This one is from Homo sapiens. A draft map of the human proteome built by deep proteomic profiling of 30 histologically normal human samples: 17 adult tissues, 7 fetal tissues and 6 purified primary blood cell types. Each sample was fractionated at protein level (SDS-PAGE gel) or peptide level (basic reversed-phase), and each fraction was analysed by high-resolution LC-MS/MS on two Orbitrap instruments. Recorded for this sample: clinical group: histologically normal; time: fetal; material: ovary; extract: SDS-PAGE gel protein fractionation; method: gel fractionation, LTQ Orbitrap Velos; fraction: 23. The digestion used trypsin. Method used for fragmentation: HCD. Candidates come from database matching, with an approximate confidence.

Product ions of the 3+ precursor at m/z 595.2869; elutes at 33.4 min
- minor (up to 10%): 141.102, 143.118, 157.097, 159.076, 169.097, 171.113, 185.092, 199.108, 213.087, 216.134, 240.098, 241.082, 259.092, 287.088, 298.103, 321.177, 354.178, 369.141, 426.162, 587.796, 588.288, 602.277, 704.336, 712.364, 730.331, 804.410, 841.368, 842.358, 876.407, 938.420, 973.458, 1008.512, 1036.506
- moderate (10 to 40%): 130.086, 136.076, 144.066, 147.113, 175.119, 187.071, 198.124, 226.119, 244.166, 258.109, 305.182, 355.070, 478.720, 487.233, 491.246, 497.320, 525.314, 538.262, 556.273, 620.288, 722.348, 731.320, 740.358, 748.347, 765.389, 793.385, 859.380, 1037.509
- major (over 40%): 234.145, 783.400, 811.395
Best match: (ac)-EDLRPSAPQQEGEASK
Estimated confidence: high, 99%
Mods: acetylation on the N-terminus | Formula: C73H118N22O30 | Calculated monoisotopic mass: 1782.8384 Da | Protein: Gamma-synuclein (SNCG, O76070) | Measured neutral mass: 1782.839 Da | Order taken from the database: E1-D2, L3-R4, P5-S6, G12-E13
Interpreted peaks: {"y1": 147.113, "y2": 234.145, "y3": 305.182, "y5": 491.246, "y6": 620.288, "y7": 748.347, "y8": 876.407, "y9": 973.458, "y9^2+": 487.233, "b2": 287.088, "b4": 556.273, "b6": 740.358, "b7": 811.395, "b9": 1036.506, "y1-NH3": 130.086, "y2-H2O": 216.134, "y6-H2O": 602.277, "y7-H2O": 730.331, "y7-NH3": 731.320, "y8-NH3": 859.380, "y9-NH3^2+": 478.720, "b4-H2O": 538.262, "b6-H2O": 722.348, "b7-H2O": 793.385, "a1": 144.066, "a2": 259.092, "a6": 712.364, "a7": 783.400, "a9": 1008.512, "internal-AP-CO": 141.102, "internal-PS-CO": 157.097, "internal-SA": 159.076, "internal-AP": 169.097, "internal-PS": 185.092, "internal-EG": 187.071, "internal-PQ-CO": 198.124, "internal-PQ": 226.119, "internal-QE-H2O": 240.098, "internal-QE": 258.109, "internal-PQQ": 354.178, "b9 13C": 1037.509}